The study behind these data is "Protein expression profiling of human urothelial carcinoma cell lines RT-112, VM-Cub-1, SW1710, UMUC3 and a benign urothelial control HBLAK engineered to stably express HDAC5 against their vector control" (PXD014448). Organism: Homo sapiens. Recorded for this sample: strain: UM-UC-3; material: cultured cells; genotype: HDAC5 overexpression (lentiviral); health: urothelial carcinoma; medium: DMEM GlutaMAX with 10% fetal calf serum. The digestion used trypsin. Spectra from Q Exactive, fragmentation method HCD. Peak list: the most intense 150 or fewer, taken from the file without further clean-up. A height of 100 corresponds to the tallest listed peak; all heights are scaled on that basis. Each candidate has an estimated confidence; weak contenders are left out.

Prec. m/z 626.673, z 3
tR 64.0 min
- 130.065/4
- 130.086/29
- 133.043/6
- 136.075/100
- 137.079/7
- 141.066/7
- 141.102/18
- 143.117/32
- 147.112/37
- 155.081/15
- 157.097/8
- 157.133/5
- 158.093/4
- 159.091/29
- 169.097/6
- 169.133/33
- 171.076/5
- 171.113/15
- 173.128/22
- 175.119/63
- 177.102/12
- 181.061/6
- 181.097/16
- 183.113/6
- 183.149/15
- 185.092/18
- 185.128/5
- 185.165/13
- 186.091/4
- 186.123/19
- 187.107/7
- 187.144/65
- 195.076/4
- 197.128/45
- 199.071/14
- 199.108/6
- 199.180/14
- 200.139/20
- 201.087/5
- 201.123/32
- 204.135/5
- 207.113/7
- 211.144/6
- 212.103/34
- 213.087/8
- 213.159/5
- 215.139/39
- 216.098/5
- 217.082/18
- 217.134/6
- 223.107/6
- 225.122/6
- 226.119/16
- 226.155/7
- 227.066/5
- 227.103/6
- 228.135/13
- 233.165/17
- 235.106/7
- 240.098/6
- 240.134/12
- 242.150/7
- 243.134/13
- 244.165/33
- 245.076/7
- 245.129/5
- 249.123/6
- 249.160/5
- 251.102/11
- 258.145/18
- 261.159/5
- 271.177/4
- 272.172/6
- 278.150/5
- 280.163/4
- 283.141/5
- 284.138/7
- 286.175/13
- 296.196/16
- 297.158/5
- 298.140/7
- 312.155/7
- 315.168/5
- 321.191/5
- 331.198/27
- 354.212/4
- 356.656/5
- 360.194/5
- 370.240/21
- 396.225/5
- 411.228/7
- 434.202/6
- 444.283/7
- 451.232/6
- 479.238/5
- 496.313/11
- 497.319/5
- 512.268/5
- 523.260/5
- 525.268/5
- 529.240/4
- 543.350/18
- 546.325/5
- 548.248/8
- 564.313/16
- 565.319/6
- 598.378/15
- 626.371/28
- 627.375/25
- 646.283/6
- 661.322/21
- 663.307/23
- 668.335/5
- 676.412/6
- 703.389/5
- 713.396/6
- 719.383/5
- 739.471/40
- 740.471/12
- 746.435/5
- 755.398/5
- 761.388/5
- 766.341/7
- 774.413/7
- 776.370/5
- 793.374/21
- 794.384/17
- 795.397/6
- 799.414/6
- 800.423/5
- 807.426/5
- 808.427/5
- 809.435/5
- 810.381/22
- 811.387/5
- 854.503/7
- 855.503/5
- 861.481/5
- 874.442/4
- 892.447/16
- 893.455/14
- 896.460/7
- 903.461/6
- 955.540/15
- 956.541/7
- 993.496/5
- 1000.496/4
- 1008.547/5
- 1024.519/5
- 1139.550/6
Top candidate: [+57.0215]-KYEQGFITDPVVLSPK
Confidence in the match: 70%
Other contenders: K[+57.0215]YEQGFITDPVVLSPK - 20%
The site of the modification is ambiguous.
Protein match: Inosine-5'-monophosphate dehydrogenase 2 (IMPDH2, P12268) | Location: 109-124 | Precursor neutral mass: 1876.997 Da
Explained peaks, assuming the first: 147.112 is y1 | 244.165 is y2 | 331.198 is y3 | 444.283 is y4 | 543.350 is y5 | 739.471 is y7 | 370.240 is y7²⁺ | 854.503 is y8 | 955.540 is y9 | 186.123 is b1 | 663.307 is b5 | 810.381 is b6 | 1024.519 is b8 | 1139.550 is b9 | 668.335 is b11²⁺ | 774.413 is b13²⁺ | 130.086 is y1-NH3 | 226.155 is y2-H2O | 157.097 is y3-H2O²⁺ | 646.283 is b5-NH3 | 321.191 is a2 | 296.196 is internal PVV | 312.155 is internal DPV | 496.313 is internal PVVLS | 136.075 is immonium Y | 137.079 is immonium Y iso1 | 497.319 is internal PVVLS iso1 | 740.471 is y7 iso1 | 811.387 is b6 iso1 | 855.503 is y8 iso1 | 956.541 is y9 iso1